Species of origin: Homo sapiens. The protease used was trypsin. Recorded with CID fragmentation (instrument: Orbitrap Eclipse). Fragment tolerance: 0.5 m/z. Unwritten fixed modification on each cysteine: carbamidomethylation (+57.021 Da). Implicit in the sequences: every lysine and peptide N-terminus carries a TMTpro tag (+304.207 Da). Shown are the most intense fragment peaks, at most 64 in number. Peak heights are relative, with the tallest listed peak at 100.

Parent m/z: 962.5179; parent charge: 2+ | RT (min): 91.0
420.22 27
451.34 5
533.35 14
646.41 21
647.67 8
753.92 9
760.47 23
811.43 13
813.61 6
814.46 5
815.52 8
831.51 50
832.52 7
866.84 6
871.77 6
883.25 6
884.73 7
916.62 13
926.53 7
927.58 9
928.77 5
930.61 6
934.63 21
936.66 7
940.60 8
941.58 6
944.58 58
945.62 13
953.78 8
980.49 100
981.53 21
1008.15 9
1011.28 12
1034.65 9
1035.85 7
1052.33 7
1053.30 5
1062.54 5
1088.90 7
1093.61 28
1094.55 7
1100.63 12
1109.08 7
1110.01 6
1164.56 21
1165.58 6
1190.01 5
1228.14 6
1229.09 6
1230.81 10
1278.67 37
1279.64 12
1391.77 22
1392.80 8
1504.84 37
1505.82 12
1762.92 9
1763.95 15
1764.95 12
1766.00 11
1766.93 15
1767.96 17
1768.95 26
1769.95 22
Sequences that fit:
1) DLLNALPNMFTNTR [very strong, 99%]
Chemical formula: C78[13C]7H139N21[15N]2O25S | Mass error: +0.2 ppm | Explained intensity: 61% | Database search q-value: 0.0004 | Protein's organism: Homo sapiens | Precursor neutral mass: 1923.021 Da | Order not shown by the fragments: P7-R14
Peaks accounted for: b1 at 420.22 | b2 at 533.35 | b3 at 646.41 | b4 at 760.47 | b5-H2O at 813.61 | b5 at 831.51 | b5 isotope at 832.52 | a6 at 916.62 | b6-H2O at 926.53 | b6-NH3 at 927.58 | b6-NH3 isotope at 928.77 | b6 at 944.58 | b6 isotope at 945.62 | precursor-H2O 2+ at 953.78 | y8 at 980.49 | y8 isotope at 981.53 | y9 at 1093.61 | y9 isotope at 1094.55 | y10 at 1164.56 | y10 isotope at 1165.58 | y11 at 1278.67 | y11 isotope at 1279.64 | y12 at 1391.77 | y12 isotope at 1392.80 | y13 at 1504.84 | y13 isotope at 1505.82